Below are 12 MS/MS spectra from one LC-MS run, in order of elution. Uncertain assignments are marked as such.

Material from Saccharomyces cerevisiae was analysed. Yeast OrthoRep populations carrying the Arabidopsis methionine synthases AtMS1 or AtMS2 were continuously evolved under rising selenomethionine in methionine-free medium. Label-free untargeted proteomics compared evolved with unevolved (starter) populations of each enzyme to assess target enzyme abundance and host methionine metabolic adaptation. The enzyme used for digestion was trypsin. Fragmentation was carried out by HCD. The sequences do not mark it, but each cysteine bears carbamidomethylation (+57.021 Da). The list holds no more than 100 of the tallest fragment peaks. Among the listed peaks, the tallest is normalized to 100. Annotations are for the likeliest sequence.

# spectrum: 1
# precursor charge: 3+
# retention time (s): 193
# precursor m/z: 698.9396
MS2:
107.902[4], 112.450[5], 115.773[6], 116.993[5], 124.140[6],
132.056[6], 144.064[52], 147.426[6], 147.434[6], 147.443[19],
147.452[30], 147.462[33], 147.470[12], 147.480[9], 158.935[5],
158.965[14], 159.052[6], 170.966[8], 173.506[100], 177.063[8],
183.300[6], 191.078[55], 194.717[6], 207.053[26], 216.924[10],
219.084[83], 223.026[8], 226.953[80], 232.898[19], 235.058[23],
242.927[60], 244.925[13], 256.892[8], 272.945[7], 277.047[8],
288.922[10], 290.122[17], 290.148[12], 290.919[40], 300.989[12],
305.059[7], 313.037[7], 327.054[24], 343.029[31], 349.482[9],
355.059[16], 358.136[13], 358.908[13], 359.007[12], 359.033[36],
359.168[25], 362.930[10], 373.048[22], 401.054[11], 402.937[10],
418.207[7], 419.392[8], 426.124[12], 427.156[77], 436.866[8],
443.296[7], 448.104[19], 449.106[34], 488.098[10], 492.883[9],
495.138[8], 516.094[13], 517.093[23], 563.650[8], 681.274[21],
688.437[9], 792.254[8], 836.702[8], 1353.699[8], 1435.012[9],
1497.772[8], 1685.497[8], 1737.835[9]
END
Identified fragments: nothing assigned
Leading candidate: none found

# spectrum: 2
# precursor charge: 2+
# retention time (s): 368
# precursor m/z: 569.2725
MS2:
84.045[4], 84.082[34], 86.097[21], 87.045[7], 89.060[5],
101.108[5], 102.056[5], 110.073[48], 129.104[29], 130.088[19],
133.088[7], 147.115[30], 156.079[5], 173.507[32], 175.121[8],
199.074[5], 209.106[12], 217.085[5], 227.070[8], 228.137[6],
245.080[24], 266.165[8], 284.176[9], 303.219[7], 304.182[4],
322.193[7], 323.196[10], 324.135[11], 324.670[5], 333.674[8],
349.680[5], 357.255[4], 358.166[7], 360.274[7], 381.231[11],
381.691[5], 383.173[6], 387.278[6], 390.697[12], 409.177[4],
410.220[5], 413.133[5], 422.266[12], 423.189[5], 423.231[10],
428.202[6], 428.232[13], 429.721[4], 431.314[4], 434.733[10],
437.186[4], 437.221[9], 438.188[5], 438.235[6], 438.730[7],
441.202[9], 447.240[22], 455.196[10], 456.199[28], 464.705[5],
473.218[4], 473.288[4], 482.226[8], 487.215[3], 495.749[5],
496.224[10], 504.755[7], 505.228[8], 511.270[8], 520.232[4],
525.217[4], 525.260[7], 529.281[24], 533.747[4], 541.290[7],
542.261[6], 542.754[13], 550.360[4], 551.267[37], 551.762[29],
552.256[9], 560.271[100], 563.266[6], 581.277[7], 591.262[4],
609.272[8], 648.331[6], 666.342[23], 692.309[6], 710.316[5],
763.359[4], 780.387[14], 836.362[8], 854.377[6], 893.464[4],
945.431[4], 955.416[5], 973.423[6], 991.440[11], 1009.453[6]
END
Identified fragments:
precursor-H2O^2: 560.271
imm. H: 110.073
imm. K-NH3: 84.082
y1: 147.115
y1-H2O: 129.104
b2: 245.080
y5: 529.281
y6: 666.342
y8^2: 447.240
imm. L/I: 86.097
y1-NH3: 130.088
y7: 780.387
y4: 428.232
y7^2: 390.697
b9: 991.440
b9^2: 496.224
y2: 284.176
y6^2: 333.674
y5-H2O: 511.270
b5: 609.272
b2-H2O: 227.070
b8-H2O: 836.362
y2-H2O: 266.165
a5: 581.277
y9^2: 504.755
b3: 358.166
y8-NH3^2: 438.730
b8: 854.377
y6-H2O: 648.331
b9-H2O: 973.423
y8-H2O^2: 438.235
internal LN: 228.137
internal HTGS: 383.173
b6-H2O: 692.309
b6: 710.316
imm. K: 101.108
y6-H2O^2: 324.670
y4-H2O: 410.220
y7-H2O^2: 381.691
a1: 102.056
a2: 217.085
y9-H2O^2: 495.749
y8: 893.464
b5-H2O: 591.262
y7-NH3: 763.359
imm. E-H2O: 84.045
b9-H2O^2: 487.215
Leading candidate: EDLNHTGSHK
How sure: 99%
Alternatives: none
Mass error: +8.3 ppm; Bonds covered: 8 of 9; From protein: Tryptophan synthase (TRP5, P00931); Residues: 375-384

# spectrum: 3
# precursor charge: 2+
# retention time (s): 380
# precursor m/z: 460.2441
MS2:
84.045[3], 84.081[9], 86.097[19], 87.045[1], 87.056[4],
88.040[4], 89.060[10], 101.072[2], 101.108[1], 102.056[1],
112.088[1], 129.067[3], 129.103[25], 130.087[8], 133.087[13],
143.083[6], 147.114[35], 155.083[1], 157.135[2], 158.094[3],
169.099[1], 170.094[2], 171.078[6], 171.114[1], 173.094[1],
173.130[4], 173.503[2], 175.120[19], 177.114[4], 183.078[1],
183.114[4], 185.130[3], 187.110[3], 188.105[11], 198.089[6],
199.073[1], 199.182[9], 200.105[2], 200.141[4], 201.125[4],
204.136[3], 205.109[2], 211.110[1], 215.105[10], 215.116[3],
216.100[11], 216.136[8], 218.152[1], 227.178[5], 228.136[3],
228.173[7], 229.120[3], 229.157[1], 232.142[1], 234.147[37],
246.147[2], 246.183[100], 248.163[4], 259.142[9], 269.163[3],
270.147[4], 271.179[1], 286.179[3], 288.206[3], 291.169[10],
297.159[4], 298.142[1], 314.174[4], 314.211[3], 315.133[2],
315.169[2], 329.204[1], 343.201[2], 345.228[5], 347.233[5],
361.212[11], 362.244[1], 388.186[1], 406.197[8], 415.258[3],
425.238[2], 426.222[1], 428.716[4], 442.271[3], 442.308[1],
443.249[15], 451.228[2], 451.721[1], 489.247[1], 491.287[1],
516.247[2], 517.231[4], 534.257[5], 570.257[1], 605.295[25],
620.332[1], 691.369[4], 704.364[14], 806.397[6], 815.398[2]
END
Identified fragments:
y1: 147.114
y1-H2O: 129.103
imm. L/I: 86.097
imm. K-NH3: 84.081
y1-NH3: 130.087
y7: 806.397
y6: 691.369
imm. D: 88.040
a2: 201.125
b2: 229.120
imm. E-H2O: 84.045
y4^2: 246.147
y4: 491.287
imm. K: 101.108
b2-H2O: 211.110
y3: 362.244
imm. E: 102.056
y5: 620.332
Leading candidate: IDAEESKK
How sure: 85%
Alternatives: none
Mass error: +8.5 ppm; Bonds covered: 6 of 7; From protein: Ypt/Rab-type GTPase YPT7 (YPT7, P32939); Residues: 128-135

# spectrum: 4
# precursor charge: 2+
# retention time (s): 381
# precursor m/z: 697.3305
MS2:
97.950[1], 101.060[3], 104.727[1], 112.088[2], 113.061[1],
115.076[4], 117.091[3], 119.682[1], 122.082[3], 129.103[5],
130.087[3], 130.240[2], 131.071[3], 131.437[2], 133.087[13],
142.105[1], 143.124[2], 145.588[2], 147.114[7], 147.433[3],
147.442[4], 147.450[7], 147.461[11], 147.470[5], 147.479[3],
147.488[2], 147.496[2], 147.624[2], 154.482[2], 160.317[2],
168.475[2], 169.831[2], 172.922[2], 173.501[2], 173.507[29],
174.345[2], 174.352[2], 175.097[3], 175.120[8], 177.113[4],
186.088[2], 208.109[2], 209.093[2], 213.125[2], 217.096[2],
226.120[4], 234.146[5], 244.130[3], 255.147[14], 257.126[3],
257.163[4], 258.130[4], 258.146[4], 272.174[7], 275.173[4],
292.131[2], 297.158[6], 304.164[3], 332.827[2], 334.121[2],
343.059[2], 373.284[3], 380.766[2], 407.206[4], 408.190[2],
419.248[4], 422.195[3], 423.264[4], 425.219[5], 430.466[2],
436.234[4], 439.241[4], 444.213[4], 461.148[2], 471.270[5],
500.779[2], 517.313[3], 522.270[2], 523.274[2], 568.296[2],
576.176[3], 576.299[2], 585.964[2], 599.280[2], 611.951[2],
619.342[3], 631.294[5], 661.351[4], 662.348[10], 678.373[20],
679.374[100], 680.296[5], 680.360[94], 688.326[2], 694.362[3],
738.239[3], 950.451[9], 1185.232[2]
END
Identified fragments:
y9: 950.451
y1: 147.114
b3-H2O: 297.158
y2: 234.146
y1-H2O: 129.103
b4: 444.213
b2-H2O: 226.120
b2: 244.130
y1-NH3: 130.087
y5: 523.274
precursor-H2O^2: 688.326
Leading candidate: KDAEPQSDSTTSK
How sure: 90%
Alternatives: none
Mass error: +6.9 ppm; Bonds covered: 5 of 12; From protein: Heat shock protein STI1 (STI1, P15705); Residues: 221-233

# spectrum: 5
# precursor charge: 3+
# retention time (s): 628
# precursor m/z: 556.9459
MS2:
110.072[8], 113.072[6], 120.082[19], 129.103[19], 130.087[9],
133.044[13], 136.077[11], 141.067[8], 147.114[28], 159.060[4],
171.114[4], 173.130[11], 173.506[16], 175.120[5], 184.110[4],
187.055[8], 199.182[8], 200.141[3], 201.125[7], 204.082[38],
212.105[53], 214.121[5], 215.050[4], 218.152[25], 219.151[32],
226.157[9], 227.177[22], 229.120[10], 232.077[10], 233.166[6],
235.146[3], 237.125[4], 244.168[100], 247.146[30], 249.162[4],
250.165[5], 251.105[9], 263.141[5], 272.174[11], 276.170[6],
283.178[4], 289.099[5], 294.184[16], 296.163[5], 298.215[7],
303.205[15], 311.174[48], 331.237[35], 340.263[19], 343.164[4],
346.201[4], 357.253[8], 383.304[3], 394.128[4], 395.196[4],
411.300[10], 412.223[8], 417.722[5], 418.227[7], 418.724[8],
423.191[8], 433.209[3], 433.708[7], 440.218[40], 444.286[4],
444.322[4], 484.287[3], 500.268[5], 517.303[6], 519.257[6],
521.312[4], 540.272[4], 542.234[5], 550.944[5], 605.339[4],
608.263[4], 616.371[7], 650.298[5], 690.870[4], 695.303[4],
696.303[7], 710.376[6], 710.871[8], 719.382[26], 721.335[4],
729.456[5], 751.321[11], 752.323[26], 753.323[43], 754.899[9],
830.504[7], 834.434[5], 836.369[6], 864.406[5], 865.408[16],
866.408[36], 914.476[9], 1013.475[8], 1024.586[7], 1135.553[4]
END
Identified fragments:
a2: 204.082
y1: 147.114
y15^2: 719.382
y1-H2O: 129.103
y3: 303.205
a1: 133.044
b2: 232.077
y16^2: 754.899
y1-NH3: 130.087
imm. H: 110.072
y15-NH3^2: 710.871
y10: 1024.586
y8: 830.504
y6: 616.371
y15-H2O^2: 710.376
y5: 517.303
y7: 729.456
b3: 289.099
precursor-H2O^3: 550.944
y14^2: 690.870
y12^2: 605.339
y9^2: 484.287
Leading candidate: CAGGNNAGHTIVVDGVK
How sure: 99%
Alternatives: none
Mass error: +6.5 ppm; Bonds covered: 12 of 16; From protein: Adenylosuccinate synthetase (ADE12, P80210); Residues: 32-48

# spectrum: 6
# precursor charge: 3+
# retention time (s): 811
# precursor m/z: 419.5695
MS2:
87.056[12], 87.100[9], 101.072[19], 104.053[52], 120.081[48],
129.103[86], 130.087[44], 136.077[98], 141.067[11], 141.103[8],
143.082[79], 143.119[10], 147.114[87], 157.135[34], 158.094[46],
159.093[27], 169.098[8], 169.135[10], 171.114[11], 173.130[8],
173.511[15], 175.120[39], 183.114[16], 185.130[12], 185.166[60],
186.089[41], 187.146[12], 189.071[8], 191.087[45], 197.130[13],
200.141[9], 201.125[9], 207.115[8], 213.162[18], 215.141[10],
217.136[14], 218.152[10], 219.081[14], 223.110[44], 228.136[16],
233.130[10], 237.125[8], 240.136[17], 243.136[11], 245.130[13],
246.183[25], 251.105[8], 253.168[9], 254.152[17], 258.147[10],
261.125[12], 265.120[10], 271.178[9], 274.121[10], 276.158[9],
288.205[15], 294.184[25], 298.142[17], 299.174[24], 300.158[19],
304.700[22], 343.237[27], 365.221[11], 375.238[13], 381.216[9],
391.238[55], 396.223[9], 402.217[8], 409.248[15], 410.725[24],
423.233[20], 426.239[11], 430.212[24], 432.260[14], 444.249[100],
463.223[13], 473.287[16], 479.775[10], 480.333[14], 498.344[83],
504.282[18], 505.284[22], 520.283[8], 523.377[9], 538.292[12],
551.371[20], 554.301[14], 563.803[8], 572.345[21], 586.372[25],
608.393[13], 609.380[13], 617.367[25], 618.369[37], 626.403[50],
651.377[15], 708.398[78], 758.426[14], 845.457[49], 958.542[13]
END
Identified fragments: nothing assigned
Leading candidate: no peptide assigned

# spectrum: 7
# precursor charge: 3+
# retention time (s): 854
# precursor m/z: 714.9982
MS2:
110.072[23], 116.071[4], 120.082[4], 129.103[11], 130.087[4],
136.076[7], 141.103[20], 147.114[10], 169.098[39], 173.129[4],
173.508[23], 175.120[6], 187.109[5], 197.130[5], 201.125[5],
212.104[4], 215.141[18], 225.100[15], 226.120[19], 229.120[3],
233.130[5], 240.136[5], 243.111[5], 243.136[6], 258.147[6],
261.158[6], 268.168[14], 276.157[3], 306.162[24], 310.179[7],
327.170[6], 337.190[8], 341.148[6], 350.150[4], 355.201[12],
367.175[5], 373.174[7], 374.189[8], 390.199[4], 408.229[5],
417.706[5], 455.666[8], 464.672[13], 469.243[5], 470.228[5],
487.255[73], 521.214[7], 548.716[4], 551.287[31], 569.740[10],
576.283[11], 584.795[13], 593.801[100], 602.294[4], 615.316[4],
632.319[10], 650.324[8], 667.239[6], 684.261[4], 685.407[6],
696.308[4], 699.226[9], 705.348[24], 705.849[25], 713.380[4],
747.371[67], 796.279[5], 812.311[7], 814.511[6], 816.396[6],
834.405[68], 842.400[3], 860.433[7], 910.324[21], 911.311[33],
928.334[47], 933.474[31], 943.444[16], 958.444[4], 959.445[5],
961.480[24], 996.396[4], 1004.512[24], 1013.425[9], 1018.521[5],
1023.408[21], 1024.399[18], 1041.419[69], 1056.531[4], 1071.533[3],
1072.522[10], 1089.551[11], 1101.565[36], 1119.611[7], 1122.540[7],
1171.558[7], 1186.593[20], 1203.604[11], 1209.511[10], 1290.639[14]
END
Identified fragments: nothing assigned
Leading candidate: no confident match
Some peaks fit a peptide that may have been co-isolated: QTHSDDEDLPAVSPYPNEK (3+), giving y1 147.114, y2 276.157, b3 367.175, y3 390.199, b6 684.261, y6 747.371, y7 834.405, b8 928.334, y8 933.474, y9 1004.512, b9 1041.419

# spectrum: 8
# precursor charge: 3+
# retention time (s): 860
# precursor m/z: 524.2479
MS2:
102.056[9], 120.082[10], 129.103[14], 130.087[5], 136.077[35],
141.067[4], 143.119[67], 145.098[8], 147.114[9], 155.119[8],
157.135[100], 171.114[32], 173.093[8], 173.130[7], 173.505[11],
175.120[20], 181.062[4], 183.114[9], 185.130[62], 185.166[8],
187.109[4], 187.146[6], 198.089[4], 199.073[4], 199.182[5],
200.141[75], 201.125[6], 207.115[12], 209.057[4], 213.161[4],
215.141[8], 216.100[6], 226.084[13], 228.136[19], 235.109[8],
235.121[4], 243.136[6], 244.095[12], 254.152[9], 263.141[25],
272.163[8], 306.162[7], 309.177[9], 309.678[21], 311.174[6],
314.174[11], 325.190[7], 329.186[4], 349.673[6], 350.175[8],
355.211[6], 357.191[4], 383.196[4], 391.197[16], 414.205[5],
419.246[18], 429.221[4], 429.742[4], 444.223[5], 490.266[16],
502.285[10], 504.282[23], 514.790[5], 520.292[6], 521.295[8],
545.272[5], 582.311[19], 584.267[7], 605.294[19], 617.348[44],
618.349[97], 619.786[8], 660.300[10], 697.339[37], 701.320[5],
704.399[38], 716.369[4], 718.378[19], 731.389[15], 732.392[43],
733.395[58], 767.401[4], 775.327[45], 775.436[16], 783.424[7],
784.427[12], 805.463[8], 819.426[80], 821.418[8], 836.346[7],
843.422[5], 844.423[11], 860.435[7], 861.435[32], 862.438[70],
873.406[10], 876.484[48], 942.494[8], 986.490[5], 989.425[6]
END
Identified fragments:
b7: 775.327
y5: 697.339
imm. Y: 136.077
y1: 175.120
y4: 582.311
y3: 419.246
b6: 660.300
imm. E: 102.056
y2: 306.162
b9: 989.425
b4: 444.223
b5: 545.272
b3: 357.191
Leading candidate: RAESTDDVDYIMR
How sure: 90%
Alternatives: none
Mass error: +8.0 ppm; Bonds covered: 10 of 12; From protein: Carbamoyl phosphate synthase arginine-specific large chain (CPA2, P03965); Residues: 1048-1060
Likely interfering peptide: NITLDVSER (2+), giving b2 228.136, b3 329.186, y3 391.197, y4 490.266, y5 605.294, y6 718.378, y7 819.426

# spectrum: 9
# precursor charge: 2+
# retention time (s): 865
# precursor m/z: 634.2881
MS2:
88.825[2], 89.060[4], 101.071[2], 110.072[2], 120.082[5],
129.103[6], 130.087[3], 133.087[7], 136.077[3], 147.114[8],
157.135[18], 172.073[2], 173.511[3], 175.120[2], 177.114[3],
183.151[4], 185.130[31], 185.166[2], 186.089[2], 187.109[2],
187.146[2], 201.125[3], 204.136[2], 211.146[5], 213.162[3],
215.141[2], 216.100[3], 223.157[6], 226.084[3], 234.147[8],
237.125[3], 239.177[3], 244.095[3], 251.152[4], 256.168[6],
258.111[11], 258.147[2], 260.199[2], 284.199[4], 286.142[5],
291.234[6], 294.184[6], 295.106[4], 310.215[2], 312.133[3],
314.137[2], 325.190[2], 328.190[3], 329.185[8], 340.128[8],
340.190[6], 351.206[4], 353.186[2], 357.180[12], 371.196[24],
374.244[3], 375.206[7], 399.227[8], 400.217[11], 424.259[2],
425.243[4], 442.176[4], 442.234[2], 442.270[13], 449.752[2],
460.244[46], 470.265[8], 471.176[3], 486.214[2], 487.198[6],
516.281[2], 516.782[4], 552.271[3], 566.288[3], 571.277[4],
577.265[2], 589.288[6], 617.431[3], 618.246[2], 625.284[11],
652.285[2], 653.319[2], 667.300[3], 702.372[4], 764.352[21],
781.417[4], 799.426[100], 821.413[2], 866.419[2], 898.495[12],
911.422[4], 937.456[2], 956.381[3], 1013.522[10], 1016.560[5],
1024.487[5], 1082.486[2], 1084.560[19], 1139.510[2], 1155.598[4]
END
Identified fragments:
y6: 764.352
precursor-H2O^2: 625.284
b4-NH3: 340.128
y1: 147.114
b5-NH3: 487.198
y1-H2O: 129.103
y2: 294.184
imm. F: 120.082
y7: 911.422
y5: 667.300
y1-NH3: 130.087
b3-NH3: 226.084
b9-H2O: 956.381
y4: 552.271
b5-H2O: 486.214
a1: 101.071
y10: 1139.510
b2: 186.089
y9: 1082.486
Leading candidate: QGGNFPDEEFK
How sure: 90%
Alternatives: none
Mass error: +7.9 ppm; Bonds covered: 8 of 10; From protein: Pentafunctional AROM polypeptide (ARO1, P08566); Residues: 1143-1153

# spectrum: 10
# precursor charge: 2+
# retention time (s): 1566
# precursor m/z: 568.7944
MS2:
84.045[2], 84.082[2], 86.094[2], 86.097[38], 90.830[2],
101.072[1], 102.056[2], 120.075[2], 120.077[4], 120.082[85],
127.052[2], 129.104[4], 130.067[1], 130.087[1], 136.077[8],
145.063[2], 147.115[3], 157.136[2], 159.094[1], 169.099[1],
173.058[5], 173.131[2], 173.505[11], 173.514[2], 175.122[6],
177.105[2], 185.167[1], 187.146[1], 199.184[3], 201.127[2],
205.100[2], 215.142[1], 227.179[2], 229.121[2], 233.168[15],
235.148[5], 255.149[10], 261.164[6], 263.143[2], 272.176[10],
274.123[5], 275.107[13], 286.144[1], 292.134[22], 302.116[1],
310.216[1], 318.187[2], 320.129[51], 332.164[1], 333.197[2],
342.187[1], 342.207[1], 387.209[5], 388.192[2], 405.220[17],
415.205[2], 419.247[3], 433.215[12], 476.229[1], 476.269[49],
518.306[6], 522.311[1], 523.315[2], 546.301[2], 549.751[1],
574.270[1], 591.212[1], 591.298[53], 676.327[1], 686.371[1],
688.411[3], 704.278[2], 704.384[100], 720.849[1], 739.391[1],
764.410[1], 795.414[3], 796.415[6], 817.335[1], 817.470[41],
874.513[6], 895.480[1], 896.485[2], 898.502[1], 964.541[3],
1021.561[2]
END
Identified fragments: nothing assigned
Leading candidate: unknown

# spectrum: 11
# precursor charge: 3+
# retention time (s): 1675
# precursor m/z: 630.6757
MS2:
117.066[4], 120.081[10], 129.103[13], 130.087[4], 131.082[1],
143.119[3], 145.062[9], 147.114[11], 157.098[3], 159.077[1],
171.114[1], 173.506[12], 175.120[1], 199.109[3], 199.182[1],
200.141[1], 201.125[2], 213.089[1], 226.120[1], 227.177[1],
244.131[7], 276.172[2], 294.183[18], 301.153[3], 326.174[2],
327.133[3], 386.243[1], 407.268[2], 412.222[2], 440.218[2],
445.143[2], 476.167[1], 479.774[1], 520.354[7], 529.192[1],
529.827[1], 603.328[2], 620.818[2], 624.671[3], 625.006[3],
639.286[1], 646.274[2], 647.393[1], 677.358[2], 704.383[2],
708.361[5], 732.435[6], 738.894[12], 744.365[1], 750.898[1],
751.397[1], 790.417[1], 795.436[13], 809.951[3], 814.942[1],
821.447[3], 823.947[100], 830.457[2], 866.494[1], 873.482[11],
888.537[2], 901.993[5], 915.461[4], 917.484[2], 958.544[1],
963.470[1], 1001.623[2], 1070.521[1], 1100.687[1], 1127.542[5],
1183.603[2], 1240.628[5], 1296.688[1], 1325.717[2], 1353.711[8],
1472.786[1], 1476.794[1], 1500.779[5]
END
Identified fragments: nothing assigned
Leading candidate: not identified

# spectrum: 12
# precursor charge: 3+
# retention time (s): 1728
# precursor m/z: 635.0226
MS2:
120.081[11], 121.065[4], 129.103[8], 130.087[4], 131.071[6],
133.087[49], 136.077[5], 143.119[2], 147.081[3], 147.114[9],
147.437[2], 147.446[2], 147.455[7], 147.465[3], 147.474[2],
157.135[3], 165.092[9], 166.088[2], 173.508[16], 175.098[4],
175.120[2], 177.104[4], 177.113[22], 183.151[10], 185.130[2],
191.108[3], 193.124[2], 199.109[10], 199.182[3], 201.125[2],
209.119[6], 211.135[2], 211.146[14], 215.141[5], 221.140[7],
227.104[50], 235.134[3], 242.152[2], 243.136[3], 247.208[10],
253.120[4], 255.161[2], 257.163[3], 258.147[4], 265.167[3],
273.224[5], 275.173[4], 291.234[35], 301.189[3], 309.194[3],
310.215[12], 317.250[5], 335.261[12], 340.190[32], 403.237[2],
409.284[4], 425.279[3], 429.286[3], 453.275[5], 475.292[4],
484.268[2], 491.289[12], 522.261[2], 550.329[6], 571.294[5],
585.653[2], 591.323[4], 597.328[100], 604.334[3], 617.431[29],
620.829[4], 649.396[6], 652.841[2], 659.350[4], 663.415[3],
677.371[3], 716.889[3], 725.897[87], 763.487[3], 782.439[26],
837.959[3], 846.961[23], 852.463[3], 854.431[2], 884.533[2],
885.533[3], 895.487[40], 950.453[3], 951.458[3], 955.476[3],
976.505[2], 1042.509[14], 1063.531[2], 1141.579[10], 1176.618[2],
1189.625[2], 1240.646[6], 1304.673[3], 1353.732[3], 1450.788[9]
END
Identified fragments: nothing assigned
Leading candidate: no peptide assigned